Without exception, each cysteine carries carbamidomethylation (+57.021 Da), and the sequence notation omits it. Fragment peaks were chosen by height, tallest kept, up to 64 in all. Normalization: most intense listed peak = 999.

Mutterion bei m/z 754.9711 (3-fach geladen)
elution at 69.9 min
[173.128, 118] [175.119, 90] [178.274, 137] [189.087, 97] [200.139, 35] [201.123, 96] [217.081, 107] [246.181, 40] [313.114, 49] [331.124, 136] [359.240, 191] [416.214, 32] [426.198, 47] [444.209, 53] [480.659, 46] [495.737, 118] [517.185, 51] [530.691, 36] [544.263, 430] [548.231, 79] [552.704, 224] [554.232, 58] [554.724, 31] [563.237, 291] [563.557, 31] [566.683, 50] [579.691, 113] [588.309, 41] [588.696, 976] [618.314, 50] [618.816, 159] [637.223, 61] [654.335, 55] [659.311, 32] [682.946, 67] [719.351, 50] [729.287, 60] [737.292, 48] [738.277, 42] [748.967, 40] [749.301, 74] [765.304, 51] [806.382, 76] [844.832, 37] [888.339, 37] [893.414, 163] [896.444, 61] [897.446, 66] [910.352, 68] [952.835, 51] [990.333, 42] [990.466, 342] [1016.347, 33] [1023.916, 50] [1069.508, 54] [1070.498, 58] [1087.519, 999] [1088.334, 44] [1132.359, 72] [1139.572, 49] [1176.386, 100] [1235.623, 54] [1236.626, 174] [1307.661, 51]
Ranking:
1. SENLMDTTMDPPSSMNDALR + a calcium ion in place of two protons (+37.947 Da) (site open) (confidence 90%)
Organism: Saccharomyces cerevisiae
Observed mass: 2261.891 Da
Ions assigned:
[173.128, 118][none] [175.119, 90][y1] [178.274, 137][none] [189.087, 97][a2] [200.139, 35][none] [201.123, 96][none] [217.081, 107][b2] [246.181, 40][none] [313.114, 49][b3-H2O] [331.124, 136][b3] [359.240, 191][y3] [416.214, 32][a4] [426.198, 47][b4-H2O] [444.209, 53][b4] [480.659, 46][none] [495.737, 118][y9 2+] [517.185, 51][none] [530.691, 36][none] [544.263, 430][y10 2+] [548.231, 79][none] [552.704, 224][none] [554.232, 58][none] [554.724, 31][none] [563.237, 291][none] [563.557, 31][none] [566.683, 50][none] [579.691, 113][none] [588.309, 41][y5] [588.696, 976][none] [618.314, 50][none] [618.816, 159][none] [637.223, 61][none] [654.335, 55][none] [659.311, 32][none] [682.946, 67][y18 3+] [719.351, 50][y6] [729.287, 60][none] [737.292, 48][none] [738.277, 42][none] [748.967, 40][precursor-H2O 3+] [749.301, 74][precursor-NH3 3+] [765.304, 51][none] [806.382, 76][y7] [844.832, 37][y15 2+] [888.339, 37][none] [893.414, 163][y8] [896.444, 61][none] [897.446, 66][none] [910.352, 68][y16 2+] [952.835, 51][none] [990.333, 42][none] [990.466, 342][y9] [1016.347, 33][none] [1023.916, 50][y18 2+] [1069.508, 54][y10-H2O] [1070.498, 58][y10-NH3] [1087.519, 999][y10] [1088.334, 44][none] [1132.359, 72][none] [1139.572, 49][none] [1176.386, 100][b10] [1235.623, 54][none] [1236.626, 174][none] [1307.661, 51][none]

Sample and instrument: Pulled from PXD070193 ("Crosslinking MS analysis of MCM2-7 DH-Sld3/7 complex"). Sample from Saccharomyces cerevisiae. Crosslinking mass spectrometry was used to check the 3D organisation of the phosphorylated MCM2-7 double hexamer bound to Sld3-Sld7, especially the flexible Sld3/7 regions, in support of cryo-EM models. A single BS3-crosslinked preparation was digested and fractionated by size exclusion chromatography, and each fraction was analysed by LC-MS/MS, with some fractions injected twice. Conditions of this sample: run type: fraction series; material: purified MCM2-7 double hexamer-Sld3/Sld7 protein complex; treatment: BS3 crosslinking; dose: 5 mM BS3; extract: tryptic peptides, size exclusion enriched crosslinked peptides; fraction: SEC fraction 9. The protease used was trypsin. MS/MS acquired on Orbitrap Fusion Lumos.